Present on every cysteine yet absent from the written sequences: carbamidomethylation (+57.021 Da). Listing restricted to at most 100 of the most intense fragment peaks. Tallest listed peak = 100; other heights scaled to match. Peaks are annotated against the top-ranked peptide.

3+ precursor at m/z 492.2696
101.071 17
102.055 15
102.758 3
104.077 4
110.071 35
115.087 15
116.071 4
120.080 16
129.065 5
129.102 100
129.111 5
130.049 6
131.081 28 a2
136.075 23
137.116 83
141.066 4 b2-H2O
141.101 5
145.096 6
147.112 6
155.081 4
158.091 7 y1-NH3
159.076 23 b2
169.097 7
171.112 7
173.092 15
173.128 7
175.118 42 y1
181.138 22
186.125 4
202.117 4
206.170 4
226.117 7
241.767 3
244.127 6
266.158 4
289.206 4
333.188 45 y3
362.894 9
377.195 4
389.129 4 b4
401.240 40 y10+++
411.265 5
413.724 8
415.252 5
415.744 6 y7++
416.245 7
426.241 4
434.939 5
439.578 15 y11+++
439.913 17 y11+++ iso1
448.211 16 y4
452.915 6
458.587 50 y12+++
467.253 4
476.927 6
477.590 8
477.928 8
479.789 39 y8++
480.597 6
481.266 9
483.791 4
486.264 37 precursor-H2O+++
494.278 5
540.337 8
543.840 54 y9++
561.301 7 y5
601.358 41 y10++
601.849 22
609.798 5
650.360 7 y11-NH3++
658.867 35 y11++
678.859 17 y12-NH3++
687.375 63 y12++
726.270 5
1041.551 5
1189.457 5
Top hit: TGDDKKRIIDSAR
Certainty: near certain, 99%
Monoisotopic mass: 1473.7900 Da
Precursor error: -2.0 ppm
Explained intensity: 50%
Source protein: 14-3-3 protein sigma (SFN, P31947)
Taxon: Homo sapiens
Precursor neutral mass: 1473.787 Da
Residues whose order the peaks leave open: R7-I8, S11-A12

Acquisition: The sample derives from Homo sapiens. How were the ions fragmented? By HCD.